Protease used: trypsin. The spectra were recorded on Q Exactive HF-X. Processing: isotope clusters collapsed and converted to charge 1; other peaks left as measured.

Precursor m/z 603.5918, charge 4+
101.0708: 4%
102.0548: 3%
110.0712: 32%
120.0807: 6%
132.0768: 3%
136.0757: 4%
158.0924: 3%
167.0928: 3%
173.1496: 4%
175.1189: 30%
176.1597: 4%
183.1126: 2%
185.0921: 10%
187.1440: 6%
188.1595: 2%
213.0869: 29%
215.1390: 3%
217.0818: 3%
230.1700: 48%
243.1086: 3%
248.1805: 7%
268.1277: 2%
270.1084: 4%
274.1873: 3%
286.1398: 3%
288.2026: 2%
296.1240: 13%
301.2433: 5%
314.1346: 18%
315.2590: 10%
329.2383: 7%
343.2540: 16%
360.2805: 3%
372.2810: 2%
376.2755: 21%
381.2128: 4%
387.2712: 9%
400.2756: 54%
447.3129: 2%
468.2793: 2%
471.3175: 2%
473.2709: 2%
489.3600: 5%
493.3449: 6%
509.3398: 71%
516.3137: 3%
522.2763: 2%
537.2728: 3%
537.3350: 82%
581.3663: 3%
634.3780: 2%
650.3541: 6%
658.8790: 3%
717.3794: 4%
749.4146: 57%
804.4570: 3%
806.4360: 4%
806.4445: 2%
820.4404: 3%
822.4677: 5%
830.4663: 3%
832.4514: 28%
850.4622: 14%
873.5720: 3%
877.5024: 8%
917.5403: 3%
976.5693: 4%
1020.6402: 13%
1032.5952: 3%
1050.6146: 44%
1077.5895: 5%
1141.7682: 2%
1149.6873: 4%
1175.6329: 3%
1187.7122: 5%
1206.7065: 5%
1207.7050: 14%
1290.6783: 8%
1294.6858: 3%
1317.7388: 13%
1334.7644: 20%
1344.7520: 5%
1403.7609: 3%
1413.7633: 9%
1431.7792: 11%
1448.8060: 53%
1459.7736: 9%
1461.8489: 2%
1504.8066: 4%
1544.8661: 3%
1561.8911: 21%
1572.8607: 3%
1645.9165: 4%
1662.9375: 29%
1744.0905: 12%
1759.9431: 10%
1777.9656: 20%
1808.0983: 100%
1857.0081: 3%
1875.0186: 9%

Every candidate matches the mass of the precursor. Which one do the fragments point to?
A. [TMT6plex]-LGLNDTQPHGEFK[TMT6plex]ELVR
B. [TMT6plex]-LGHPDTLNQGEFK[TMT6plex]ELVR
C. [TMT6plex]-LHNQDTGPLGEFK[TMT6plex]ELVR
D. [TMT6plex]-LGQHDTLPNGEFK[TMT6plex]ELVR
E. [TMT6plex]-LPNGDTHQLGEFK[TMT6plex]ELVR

Answer: B, [TMT6plex]-LGHPDTLNQGEFK[TMT6plex]ELVR. Looking at matched b and y ions, we get 10 for A, 20 for B, 9 for C, 11 for D and 9 for E.

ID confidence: very strong
Marked peaks:
mz,ion
101.0708,immonium Q
102.0548,immonium E
110.0712,immonium H
120.0807,immonium F
158.0924,y1-NH3
175.1189,y1
185.0921,PD-CO internal
187.1440,TL-CO internal
213.0869,PD internal
215.1390,TL internal
217.0818,DT internal
230.1700,cleaved tag
243.1086,NQ internal
274.1873,y2
296.1240,PDT-H2O internal
314.1346,PDT internal
315.2590,a1
343.2540,b1
372.2810,a2
387.2712,y3
400.2756,b2
473.2709,b7-H2O²⁺
509.3398,a3
516.3137,y4
537.3350,b3
634.3780,EFK[TMT6plex] internal
658.8790,y9-H2O²⁺
749.4146,b5
804.4570,p³⁺
822.4677,a6
832.4514,b6-H2O
850.4622,b6
873.5720,y5
1020.6402,y6
1077.5895,b8
1149.6873,y7
1206.7065,y8
1317.7388,y9-NH3
1334.7644,y9
1431.7792,y10-NH3
1448.8060,y10
1544.8661,y11-NH3
1561.8911,y11
1645.9165,y12-NH3
1662.9375,y12
1759.9431,y13-H2O
1777.9656,y13
1857.0081,y14-H2O
1875.0186,y14